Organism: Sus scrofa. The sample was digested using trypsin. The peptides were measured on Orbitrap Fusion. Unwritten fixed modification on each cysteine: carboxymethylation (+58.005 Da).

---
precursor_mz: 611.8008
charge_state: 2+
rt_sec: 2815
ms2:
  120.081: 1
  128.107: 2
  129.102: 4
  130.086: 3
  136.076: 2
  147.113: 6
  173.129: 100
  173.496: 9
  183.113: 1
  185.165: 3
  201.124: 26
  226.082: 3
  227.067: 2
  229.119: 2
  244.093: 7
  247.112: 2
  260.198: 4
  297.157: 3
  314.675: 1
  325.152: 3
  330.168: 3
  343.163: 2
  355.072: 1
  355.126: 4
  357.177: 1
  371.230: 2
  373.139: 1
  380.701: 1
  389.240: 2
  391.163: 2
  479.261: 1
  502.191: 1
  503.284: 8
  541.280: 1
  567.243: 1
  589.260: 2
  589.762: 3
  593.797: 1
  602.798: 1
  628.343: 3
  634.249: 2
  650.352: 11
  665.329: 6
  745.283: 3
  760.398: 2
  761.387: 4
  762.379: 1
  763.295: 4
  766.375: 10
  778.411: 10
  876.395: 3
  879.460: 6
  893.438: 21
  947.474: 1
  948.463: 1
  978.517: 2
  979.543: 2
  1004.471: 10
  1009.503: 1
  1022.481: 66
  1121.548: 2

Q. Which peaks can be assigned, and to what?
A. {"y1 +K": 147.11, "y2 +I": 260.20, "y3 +E": 389.24, "y4 +N": 503.28, "y5 +F": 650.35, "y6 +Q": 778.41, "y7 +D": 893.44, "y8 +E": 1022.48, "y9 +V": 1121.55, "b2 +TV": 201.12, "b3 +E": 330.17, "y1-H2O": 129.10, "y1-NH3": 130.09, "y3-H2O": 371.23, "y6-H2O": 760.40, "y6-NH3": 761.39, "y6-H2O^2+": 380.70, "y8-H2O": 1004.47, "b2-H2O": 183.11, "a2": 173.13, "parent-H2O^2+": 602.80, "internal VE": 229.12, "internal EDQ-H2O": 355.13, "internal NEI": 357.18, "internal EDQ": 373.14, "internal DQF": 391.16, "imm. F": 120.08}

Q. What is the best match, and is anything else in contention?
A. TVEDQFNEIK (confidence 99%)
Probable co-eluting peptide: ENVLTGEGAGFK [z=2] - b2 244.09, b3 343.16, y5 479.26, y7 665.33, y8 766.38, y9 879.46